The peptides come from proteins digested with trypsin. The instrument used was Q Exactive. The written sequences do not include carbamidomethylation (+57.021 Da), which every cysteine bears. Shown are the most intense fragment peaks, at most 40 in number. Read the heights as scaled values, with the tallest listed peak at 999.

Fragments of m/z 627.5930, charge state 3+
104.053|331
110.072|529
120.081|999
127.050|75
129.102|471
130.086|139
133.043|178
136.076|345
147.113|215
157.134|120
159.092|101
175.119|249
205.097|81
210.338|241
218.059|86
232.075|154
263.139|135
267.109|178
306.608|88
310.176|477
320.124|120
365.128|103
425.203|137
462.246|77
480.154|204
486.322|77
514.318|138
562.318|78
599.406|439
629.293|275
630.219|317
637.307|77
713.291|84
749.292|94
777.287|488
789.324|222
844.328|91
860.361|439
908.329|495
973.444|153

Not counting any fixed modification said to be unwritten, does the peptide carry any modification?
Yep: oxidation on M3.

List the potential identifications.
HEM[Oxidation]SEFMIACGFDYK (0.99)

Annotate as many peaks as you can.
120.081	imm. F
110.072	imm. H
908.329	b7
777.287	b6
310.176	y2
129.102	y1-H2O
860.361	y7
136.076	imm. Y
104.053	imm. M
630.219	b5
629.293	y5
789.324	y6
147.113	y1
480.154	internal CGFD
267.109	b2
133.043	imm. C(cam)
232.075	internal AC
973.444	y8
130.086	y1-NH3
425.203	y3
320.124	internal GFD
365.128	internal CGF
749.292	a6
844.328	b7-CH4SO
306.608	b5-H2O++
218.059	internal CG
713.291	b6-CH4SO
205.097	internal GF

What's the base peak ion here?
The m/z 120.081 peak is imm. F, meaning the immonium ion of phenylalanine.